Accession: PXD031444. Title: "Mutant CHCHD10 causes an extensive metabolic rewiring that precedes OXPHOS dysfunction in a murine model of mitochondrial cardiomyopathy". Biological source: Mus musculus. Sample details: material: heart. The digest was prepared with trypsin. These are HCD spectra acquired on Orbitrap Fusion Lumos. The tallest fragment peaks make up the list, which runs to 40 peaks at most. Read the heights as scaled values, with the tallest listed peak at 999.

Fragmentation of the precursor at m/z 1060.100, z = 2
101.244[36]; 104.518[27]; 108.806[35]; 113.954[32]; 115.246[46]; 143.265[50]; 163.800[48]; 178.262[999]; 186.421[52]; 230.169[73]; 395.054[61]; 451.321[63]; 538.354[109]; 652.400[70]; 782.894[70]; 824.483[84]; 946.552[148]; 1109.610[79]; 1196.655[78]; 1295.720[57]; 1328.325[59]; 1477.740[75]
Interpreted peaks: 451.32: y1, 538.35: y2, 652.40: y3, 824.48: y5, 946.55: b6, 1109.61: b7, 1196.66: b8, 1295.72: b9
Assignment: IVADK[+304.2071]DYSVTANSK[+304.2071] - firm, 99%
Modifications: a TMTpro tag on K5 and a TMTpro tag on K14
Molecular formula: C81[13C]14H157N19[15N]4O30
Explained intensity: 29%
Protein match: L-lactate dehydrogenase B chain (Ldhb, P16125)
Location: 78-91
Observed mass: 2118.185 Da